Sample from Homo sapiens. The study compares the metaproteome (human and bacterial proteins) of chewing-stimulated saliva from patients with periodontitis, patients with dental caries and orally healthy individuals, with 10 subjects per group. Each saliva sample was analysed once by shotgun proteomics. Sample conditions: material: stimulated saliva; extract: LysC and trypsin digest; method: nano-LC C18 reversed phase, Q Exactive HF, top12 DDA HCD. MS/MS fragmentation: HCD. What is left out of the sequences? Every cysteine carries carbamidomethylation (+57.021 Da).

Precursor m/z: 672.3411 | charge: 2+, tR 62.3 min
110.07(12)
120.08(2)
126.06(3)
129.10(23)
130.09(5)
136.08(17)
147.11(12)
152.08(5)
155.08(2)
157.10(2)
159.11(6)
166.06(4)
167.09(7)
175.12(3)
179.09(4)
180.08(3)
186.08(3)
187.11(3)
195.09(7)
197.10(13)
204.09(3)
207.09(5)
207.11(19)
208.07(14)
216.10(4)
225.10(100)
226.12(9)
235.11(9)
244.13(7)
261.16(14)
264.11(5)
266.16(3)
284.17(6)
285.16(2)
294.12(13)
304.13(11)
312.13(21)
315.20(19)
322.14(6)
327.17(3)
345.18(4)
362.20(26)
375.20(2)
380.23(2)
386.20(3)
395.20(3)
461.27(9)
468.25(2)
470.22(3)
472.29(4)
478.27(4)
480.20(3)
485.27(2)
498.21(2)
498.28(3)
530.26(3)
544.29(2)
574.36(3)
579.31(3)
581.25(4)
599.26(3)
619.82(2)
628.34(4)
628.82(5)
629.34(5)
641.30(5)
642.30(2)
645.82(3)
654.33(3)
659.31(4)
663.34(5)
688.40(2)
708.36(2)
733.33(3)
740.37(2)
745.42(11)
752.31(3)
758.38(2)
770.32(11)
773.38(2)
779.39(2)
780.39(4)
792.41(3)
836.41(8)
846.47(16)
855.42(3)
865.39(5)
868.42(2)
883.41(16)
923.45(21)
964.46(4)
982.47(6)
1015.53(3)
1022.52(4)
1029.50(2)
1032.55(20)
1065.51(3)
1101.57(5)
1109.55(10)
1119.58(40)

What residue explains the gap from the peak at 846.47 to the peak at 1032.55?
Subtraction gives 186.08, which matches the residue mass of tryptophan (W) (186.08).

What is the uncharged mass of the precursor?
In daltons, 1342.668, from (m/z − 1.00728) × 2.

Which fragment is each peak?
147.11  y1
261.16  y2
362.20  y3
461.27  y4
574.36  y5
688.40  y6
745.42  y7
846.47  y8
1032.55  y9
1119.58  y10
628.82  y11(2+)
225.10  b2
312.13  b3
498.21  b4
599.26  b5
770.32  b7
883.41  b8
982.47  b9
129.10  y1-H2O
130.09  y1-NH3
244.13  y2-NH3
345.18  y3-NH3
1015.53  y9-NH3
1101.57  y10-H2O
619.82  y11-H2O(2+)
207.09  b2-H2O
294.12  b3-H2O
480.20  b4-H2O
581.25  b5-H2O
752.31  b7-H2O
865.39  b8-H2O
964.46  b9-H2O
1065.51  b10-H2O
197.10  a2
470.22  a4
855.42  a8
663.34  p-H2O(2+)
216.10  TN internal
285.16  GNL internal
386.20  TGNL internal
110.07  H immonium

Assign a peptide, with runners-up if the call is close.
  SHSWTGNLVTNK - 0.99